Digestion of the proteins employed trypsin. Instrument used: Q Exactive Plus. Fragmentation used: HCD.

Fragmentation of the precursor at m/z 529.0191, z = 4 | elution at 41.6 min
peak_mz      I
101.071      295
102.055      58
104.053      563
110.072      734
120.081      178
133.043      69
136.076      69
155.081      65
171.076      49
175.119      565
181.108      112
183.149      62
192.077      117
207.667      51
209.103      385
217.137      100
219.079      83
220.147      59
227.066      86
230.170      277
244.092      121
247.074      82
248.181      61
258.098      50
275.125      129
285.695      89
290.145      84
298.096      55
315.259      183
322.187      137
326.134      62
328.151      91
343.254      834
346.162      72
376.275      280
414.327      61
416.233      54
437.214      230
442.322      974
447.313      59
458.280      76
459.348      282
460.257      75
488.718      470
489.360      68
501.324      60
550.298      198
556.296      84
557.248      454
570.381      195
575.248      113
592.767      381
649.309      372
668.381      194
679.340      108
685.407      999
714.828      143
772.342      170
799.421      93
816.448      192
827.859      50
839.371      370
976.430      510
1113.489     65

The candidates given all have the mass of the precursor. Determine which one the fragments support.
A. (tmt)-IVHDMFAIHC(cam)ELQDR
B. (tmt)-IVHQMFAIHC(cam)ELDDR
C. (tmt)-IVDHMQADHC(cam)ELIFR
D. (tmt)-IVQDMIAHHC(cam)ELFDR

The answer is D, (tmt)-IVQDMIAHHC(cam)ELFDR.

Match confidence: 99%
Fragment matches: 101.071 Imm-Q; 102.055 Imm-E; 104.053 Imm-M; 110.072 Imm-H; 120.081 Imm-F; 133.043 Imm-C(cam); 175.119 y1; 181.108 int. AH-28; 209.103 int. AH; 219.079 int. DM-28; 230.170 intact tag; 244.092 int. QD; 247.074 int. DM; 275.125 int. HH; 290.145 y2; 298.096 int. HC(cam); 315.259 a1; 322.187 int. IAH; 343.254 b1; 346.162 int. AHH; 414.327 a2; 437.214 y3; 442.322 b2; 488.718 y7(2+); 550.298 y4; 557.248 y8(2+); 570.381 b3; 592.767 y9(2+); 649.309 y10(2+); 668.381 b4-17; 679.340 y5; 685.407 b4; 714.828 y11(2+); 772.342 y12(2+); 799.421 b5-17; 816.448 b5; 827.859 y13-17(2+); 839.371 y6; 976.430 y7; 1113.489 y8